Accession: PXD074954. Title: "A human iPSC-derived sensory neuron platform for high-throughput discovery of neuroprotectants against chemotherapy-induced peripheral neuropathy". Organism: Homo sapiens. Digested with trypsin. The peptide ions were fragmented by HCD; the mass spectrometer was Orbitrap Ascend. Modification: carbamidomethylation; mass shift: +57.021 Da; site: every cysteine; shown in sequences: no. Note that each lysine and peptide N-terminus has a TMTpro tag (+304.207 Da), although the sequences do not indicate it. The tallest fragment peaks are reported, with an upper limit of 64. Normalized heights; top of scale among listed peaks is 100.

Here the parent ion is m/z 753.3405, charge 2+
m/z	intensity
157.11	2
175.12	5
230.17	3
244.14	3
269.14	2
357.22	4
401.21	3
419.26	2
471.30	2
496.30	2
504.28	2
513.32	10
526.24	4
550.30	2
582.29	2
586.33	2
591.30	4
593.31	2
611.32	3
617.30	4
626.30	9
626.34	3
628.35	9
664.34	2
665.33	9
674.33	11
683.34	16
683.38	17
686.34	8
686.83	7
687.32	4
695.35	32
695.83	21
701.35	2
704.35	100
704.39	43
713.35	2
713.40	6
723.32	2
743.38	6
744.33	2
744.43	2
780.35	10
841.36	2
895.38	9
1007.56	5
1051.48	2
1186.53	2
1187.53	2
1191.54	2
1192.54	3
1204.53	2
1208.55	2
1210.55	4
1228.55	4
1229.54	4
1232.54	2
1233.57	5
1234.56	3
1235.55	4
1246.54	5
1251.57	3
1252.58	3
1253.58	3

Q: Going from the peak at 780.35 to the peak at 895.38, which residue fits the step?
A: The match is aspartate (D): gap 115.03, residue mass 115.03.

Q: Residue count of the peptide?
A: 9 residues long.

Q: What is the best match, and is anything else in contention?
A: NMDDDRLS(+79.97)R - confident, 99%

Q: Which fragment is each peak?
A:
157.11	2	y1-H2O+
175.12	5	y1+
230.17	3	unknown
244.14	3	y2-H3PO4+
269.14	2	unknown
357.22	4	y3-H3PO4+
401.21	3	unknown
419.26	2	b1+
471.30	2	unknown
496.30	2	unknown
504.28	2	unknown
513.32	10	y4-H3PO4+
526.24	4	b6++
550.30	2	b2+
582.29	2	unknown
586.33	2	unknown
591.30	4	unknown
593.31	2	unknown
611.32	3	unknown
617.30	4	b8-H3PO4++
626.30	9	unknown
626.34	3	unknown
628.35	9	y5-H3PO4+
664.34	2	unknown
665.33	9	b3+
674.33	11	unknown
683.34	16	unknown
683.38	17	unknown
686.34	8	unknown
686.83	7	unknown
687.32	4	unknown
695.35	32	unknown
695.83	21	unknown
701.35	2	unknown
704.35	100	precursor-H3PO4++
704.39	43	unknown
713.35	2	unknown
713.40	6	unknown
723.32	2	unknown
743.38	6	y6-H3PO4+
744.33	2	precursor-H2O++
744.43	2	unknown
780.35	10	b4+
841.36	2	y6+
895.38	9	b5+
1007.56	5	unknown
1051.48	2	b6+
1186.53	2	unknown
1187.53	2	unknown
1191.54	2	unknown
1192.54	3	unknown
1204.53	2	unknown
1208.55	2	unknown
1210.55	4	unknown
1228.55	4	unknown
1229.54	4	unknown
1232.54	2	unknown
1233.57	5	b8-H3PO4+
1234.56	3	unknown
1235.55	4	unknown
1246.54	5	unknown
1251.57	3	unknown
1252.58	3	unknown
1253.58	3	unknown

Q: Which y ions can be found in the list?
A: y1 and y6.

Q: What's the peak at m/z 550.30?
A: m/z 550.30: b2+, the first 2 residues (NM), charge 1+.

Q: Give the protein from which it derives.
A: Eukaryotic translation initiation factor 3 subunit A (EIF3A, Q14152), residues 1142 to 1150.